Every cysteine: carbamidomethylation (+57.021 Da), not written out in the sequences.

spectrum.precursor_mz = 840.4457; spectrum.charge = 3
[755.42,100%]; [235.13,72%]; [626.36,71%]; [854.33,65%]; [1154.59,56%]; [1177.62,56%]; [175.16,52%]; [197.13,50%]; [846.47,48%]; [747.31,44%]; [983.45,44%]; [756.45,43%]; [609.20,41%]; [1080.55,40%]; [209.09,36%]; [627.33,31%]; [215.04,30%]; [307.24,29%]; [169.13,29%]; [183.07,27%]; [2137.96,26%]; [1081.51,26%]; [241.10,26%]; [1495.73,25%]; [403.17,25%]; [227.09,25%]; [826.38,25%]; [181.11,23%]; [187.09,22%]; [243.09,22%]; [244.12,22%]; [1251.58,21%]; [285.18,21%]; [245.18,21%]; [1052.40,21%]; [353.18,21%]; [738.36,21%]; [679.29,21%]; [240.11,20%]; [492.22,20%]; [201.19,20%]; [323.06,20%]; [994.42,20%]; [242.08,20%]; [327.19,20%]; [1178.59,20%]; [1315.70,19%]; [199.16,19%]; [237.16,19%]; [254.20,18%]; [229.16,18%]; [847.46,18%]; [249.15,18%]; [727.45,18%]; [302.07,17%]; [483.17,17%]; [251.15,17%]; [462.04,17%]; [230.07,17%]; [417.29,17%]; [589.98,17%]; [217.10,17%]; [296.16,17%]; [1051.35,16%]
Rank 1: RQLLDEVQSICPPHVTIMQVR [99%]
Elemental formula: C108H183N33O32S2
Error: +0.2 ppm
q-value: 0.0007
Protein: UTP--glucose-1-phosphate uridylyltransferase (galU, P0AEP5)
Residues: 88-108
Species: Escherichia coli
Observed mass: 2518.315 Da
Order not shown by the fragments: R1-Q2, L3-D5, Q8-C11, T16-I17, M18-V20
Ions assigned: 175.16: y1 | 285.18: b2 | 492.22: y8^2 or b8^2 | 626.36: b5 | 627.33: b5 iso1 | 727.45: a6 | 738.36: b6-NH3 | 747.31: y6 | 755.42: b6 | 756.45: b6 iso1 | 826.38: a7 | 846.47: y7 | 847.46: y7 iso1 | 854.33: b7 | 983.45: y8 | 994.42: b17^2 | 1080.55: y9 | 1081.51: y9 iso1 | 1177.62: y10 | 1178.59: y10 iso1

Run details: The biological source of the sample is Escherichia coli. The sample: material: cells. The proteins had been digested by trypsin. Instrument of acquisition: Orbitrap Fusion Lumos. The fragment scans are low resolution (about ±0.5 m/z).